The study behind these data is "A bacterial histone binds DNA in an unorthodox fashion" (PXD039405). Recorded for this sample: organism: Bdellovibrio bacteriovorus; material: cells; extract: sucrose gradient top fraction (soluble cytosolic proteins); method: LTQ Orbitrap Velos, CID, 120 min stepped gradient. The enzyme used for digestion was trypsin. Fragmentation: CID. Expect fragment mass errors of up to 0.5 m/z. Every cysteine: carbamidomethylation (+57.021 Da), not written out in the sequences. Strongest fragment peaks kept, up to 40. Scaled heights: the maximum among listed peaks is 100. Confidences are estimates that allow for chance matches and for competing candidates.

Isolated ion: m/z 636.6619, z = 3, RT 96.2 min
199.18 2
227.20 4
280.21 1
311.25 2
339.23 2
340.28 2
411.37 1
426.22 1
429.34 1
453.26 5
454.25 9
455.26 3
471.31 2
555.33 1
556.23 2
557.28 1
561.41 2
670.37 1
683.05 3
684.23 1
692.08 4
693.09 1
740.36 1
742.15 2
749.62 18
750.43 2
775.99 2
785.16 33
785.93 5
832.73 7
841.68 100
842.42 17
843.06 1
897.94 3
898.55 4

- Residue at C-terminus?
  K, that is, lysine.

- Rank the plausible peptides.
  ILLADEPSGNLDIHTGDK
Confidence: firm
Other possibilities: n/a

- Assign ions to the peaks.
  199.18  a2
227.20  b2
561.41  y16+++
683.05  y13-H2O++
692.08  y13++
749.62  y14++
785.16  y15++ or y7
841.68  y16++
897.94  y17++
898.55  y8